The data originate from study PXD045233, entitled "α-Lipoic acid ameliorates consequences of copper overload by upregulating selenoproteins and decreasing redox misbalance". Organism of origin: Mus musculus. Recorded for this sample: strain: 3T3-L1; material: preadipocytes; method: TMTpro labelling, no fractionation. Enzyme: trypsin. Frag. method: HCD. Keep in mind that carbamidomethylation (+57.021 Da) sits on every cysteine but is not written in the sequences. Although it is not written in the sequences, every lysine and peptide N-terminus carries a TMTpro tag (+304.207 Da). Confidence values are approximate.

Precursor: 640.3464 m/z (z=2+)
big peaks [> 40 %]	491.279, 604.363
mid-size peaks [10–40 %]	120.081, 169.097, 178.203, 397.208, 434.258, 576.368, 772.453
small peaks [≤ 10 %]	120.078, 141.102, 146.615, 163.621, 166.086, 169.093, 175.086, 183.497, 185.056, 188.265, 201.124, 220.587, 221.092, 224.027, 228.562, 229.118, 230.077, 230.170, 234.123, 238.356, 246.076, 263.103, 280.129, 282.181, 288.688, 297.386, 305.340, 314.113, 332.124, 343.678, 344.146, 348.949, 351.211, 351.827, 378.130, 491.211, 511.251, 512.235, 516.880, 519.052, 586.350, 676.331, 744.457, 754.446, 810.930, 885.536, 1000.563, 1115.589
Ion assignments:
| m/z | ion |
|---|---|
| 120.08 | Imm-F |
| 141.10 | internal-PA-CO |
| 166.09 | y1 |
| 169.10 | internal-PA |
| 201.12 | internal-LD-CO |
| 229.12 | internal-LD |
| 230.08 | internal-DN |
| 263.10 | y2-NH3 |
| 280.13 | y2 |
| 282.18 | internal-IPA |
| 378.13 | y3-NH3 |
| 397.21 | internal-PALD |
| 434.26 | b1 |
| 491.21 | y4-NH3 |
| 491.28 | b2 |
| 511.25 | internal-PALDN |
| 576.37 | a3 |
| 586.35 | b3-H2O |
| 604.36 | b3 |
| 676.33 | y6 |
| 744.46 | a5 |
| 754.45 | b5-H2O |
| 772.45 | b5 |
| 885.54 | b6 |
| 1000.56 | b7 |
Best hit: EGIPALDNF (0.99)
Calculated mass: 1278.6781 Da; Error: +0.1 ppm; Explained intensity: 78%; Bonds covered: 7 of 8; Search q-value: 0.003; Protein's organism: Mus musculus; Cleavage: one end was not made by the enzyme; Stretches of unproven order: P4-A5